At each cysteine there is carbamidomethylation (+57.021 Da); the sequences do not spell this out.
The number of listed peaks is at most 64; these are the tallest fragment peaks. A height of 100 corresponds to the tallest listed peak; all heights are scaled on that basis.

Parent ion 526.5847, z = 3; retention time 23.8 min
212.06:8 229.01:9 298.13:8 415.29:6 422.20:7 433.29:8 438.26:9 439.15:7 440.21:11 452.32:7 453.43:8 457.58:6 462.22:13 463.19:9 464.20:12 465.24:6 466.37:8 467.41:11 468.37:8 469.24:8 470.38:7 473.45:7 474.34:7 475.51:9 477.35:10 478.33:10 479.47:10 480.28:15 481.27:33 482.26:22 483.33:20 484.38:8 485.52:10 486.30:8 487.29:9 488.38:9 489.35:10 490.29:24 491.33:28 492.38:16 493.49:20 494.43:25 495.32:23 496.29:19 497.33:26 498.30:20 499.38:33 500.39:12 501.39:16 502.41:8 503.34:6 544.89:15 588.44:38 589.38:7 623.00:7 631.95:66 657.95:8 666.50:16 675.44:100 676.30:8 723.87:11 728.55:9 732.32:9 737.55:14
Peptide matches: {"NNSSSSSSTHVLTEK": 0.99}
Modifications: none
Elemental formula: C62H104N20O28
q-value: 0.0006
Organism: Trypanosoma cruzi
Neutral mass: 1576.732 Da
Stretches of unproven order: S7-K15
Interpreted peaks:
212.06 8 b2-NH3
229.01 9 b2
298.13 8 b3-H2O
415.29 6 unknown
422.20 7 unknown
433.29 8 unknown
438.26 9 unknown
439.15 7 unknown
440.21 11 unknown
452.32 7 unknown
453.43 8 unknown
457.58 6 unknown
462.22 13 unknown
463.19 9 unknown
464.20 12 unknown
465.24 6 unknown
466.37 8 unknown
467.41 11 unknown
468.37 8 unknown
469.24 8 unknown
470.38 7 unknown
473.45 7 unknown
474.34 7 unknown
475.51 9 unknown
477.35 10 unknown
478.33 10 unknown
479.47 10 unknown
480.28 15 unknown
481.27 33 unknown
482.26 22 unknown
483.33 20 unknown
484.38 8 unknown
485.52 10 unknown
486.30 8 unknown
487.29 9 unknown
488.38 9 unknown
489.35 10 unknown
490.29 24 y4 or b5
491.33 28 unknown
492.38 16 unknown
493.49 20 unknown
494.43 25 unknown
495.32 23 unknown
496.29 19 unknown
497.33 26 unknown
498.30 20 unknown
499.38 33 unknown
500.39 12 unknown
501.39 16 y9++
502.41 8 unknown
503.34 6 unknown
544.89 15 b11++ or y10++
588.44 38 y11++
589.38 7 unknown
623.00 7 unknown
631.95 66 y12++
657.95 8 unknown
666.50 16 unknown
675.44 100 y13++
676.30 8 unknown
723.87 11 unknown
728.55 9 unknown
732.32 9 y14++
737.55 14 unknown

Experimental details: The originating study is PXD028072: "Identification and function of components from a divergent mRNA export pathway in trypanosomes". The biological material was derived from Trypanosoma cruzi Dm28c. Sample conditions: strain: Dm28c; treatment: pull-down bait TcSub2. Enzymatic digestion was performed using trypsin. Tandem mass spectra were obtained on LTQ Orbitrap XL ETD. The fragment scans are low resolution (about ±0.5 m/z).